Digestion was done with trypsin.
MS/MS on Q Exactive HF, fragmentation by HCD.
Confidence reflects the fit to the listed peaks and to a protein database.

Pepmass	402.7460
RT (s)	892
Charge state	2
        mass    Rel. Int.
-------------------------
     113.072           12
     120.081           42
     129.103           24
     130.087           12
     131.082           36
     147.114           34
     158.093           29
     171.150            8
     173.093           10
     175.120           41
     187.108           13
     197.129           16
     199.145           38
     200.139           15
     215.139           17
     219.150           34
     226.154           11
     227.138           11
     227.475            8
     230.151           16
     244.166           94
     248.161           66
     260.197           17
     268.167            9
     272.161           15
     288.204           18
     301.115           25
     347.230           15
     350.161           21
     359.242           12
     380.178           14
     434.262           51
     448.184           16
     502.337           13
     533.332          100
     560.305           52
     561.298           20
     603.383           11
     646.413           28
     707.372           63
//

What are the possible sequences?
[+57.0215]-TLVSVTK
Estimated probability: 0.85

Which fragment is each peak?
  533.33 y5+
  244.17 a2+
  248.16 y2+
  434.26 y4+
  131.08 a1+
  147.11 y1+
  646.41 y6+
  129.10 y1-H2O+
  230.15 y2-H2O+
  272.16 b2+
  347.23 y3+
  187.11 internal-VS
  130.09 y1-NH3+

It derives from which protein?
Putative heat shock protein HSP 90-alpha A4 (HSP90AA4P, Q58FG1), residues 248 to 254; number of other genes with the same peptide: 2.

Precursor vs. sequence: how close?
Computed m/z 402.7449, giving +2.7 ppm error.

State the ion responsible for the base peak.
It is y5+ at m/z 533.332: the last 5 residues (VSVTK), charge 1+.